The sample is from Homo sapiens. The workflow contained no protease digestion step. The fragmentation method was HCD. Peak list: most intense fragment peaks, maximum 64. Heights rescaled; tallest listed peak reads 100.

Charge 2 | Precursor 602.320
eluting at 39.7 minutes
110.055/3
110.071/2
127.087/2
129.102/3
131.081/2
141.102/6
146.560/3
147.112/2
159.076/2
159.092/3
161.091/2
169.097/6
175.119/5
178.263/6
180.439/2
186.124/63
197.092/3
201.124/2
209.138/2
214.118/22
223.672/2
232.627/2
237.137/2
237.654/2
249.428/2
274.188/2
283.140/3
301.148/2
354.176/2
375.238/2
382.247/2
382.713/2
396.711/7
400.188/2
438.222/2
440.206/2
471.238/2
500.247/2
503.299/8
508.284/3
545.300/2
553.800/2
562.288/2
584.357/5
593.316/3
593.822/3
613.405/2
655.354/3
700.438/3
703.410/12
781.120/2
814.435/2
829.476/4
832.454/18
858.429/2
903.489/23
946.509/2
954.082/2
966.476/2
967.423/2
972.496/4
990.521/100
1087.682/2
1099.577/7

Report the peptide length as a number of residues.
It contains 11 residues.

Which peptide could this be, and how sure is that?
NVSAETVQTVR [0.99]

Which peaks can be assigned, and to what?
131.081,SA-CO internal
159.076,SA internal
175.119,y(1)+
186.124,a(2)+
197.092,b(2)-NH3+
201.124,TV internal
214.118,b(2)+
274.188,y(2)+
283.140,b(3)-H2O+
301.148,b(3)+
354.176,b(4)-H2O+
375.238,y(3)+
503.299,y(4)+
545.300,y(10)++
584.357,y(5)-H2O+
593.316,precursor-H2O++
593.822,precursor-H2O++ 13C
703.410,y(6)+
814.435,y(7)-H2O+
832.454,y(7)+
903.489,y(8)+
990.521,y(9)+

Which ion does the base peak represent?
Ion y(9)+ is the peak at m/z 990.521: the last 9 residues (SAETVQTVR), charge 1+.

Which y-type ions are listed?
y1, y2, y3, y4, y6, y7, y8, y9 and y10.

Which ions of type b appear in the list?
b2 and b3.

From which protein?
Spartin (SPART, Q8N0X7), residues 566 to 576.